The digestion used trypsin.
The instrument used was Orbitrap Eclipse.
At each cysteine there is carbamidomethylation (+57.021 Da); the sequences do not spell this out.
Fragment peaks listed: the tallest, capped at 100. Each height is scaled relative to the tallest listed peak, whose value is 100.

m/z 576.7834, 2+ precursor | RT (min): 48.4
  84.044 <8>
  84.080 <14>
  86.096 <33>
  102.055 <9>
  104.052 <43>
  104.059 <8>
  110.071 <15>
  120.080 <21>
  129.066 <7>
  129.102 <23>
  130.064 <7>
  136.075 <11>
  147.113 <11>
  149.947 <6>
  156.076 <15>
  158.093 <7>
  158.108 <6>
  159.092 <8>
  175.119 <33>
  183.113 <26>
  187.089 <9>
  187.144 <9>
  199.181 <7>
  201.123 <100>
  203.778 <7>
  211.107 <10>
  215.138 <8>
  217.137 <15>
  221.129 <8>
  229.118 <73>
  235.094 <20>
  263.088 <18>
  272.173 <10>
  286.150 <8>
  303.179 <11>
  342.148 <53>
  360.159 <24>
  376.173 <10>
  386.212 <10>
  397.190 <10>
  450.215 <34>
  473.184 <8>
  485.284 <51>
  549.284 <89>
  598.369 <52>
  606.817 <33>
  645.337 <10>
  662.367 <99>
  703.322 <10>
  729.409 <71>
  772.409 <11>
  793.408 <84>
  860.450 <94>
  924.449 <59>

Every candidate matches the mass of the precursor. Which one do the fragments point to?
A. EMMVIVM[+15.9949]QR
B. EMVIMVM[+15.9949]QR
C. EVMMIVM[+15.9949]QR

C, which is EVMMIVM[+15.9949]QR. Per candidate, the matched b and y ions number 5 for A, 6 for B and 9 for C.

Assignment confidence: 99%
Peak assignments: a2 (201.123), y5 (662.367), y7-CH4SO (860.450), y4 (549.284), y6 (793.408), b2 (229.118), y6-CH4SO (729.409), y7 (924.449), b3-H2O (342.148), y5-CH4SO (598.369), y4-CH4SO (485.284), imm(M) (104.052), y3 (450.215), y1 (175.119), imm(L/I) (86.096), b3 (360.159), internal-MM-CO (235.094), internal-MM (263.088), y2 (303.179), b2-H2O (211.107), internal-MMI (376.173), y5-NH3 (645.337), a1 (102.055), b4-H2O (473.184), y2-NH3 (286.150), imm(E-H2O) (84.044), y1-NH3 (158.093)